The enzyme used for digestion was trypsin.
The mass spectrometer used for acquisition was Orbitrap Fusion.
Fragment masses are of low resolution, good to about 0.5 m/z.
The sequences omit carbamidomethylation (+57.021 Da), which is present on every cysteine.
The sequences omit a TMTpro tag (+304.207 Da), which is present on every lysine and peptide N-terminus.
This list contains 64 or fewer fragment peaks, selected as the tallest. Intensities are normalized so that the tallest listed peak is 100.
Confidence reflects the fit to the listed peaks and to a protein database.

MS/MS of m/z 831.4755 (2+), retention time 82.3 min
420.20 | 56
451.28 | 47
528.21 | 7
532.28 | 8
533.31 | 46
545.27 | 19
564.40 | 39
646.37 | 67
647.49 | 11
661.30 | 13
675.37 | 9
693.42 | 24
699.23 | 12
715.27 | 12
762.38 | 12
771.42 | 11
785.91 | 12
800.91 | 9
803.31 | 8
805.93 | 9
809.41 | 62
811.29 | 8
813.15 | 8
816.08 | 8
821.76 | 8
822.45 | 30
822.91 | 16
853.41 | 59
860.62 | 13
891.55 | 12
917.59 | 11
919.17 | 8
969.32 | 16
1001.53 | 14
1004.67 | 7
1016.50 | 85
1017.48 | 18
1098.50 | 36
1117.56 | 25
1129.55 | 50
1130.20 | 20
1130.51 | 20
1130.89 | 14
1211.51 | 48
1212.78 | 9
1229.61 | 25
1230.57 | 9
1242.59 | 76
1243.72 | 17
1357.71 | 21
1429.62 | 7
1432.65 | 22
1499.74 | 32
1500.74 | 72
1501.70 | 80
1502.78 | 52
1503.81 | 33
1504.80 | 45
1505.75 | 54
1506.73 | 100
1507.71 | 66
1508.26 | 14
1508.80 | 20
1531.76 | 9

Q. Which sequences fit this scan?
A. DILYCELK, 99%

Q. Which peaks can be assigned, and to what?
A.
mz,ion
1016.50,y5
1242.59,y7
646.37,b3
809.41,b4
853.41,y4
420.20,b1
1129.55,y6
1211.51,b7
451.28,y1
533.31,b2
564.40,y2
1098.50,b6
822.45,precursor-H2O++
693.42,y3
1017.48,y5 isotope
1243.72,y7 isotope
969.32,b5
647.49,b3 isotope
675.37,y3-H2O

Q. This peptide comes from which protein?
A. Membrane cofactor protein (EGK_01705, G7MEP5), residues 137 to 144; the same sequence is also encoded elsewhere (other genes: 1).

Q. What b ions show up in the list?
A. b1, b2, b3, b4, b5, b6 and b7.

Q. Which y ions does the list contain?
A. y1, y2, y3, y4, y5, y6 and y7.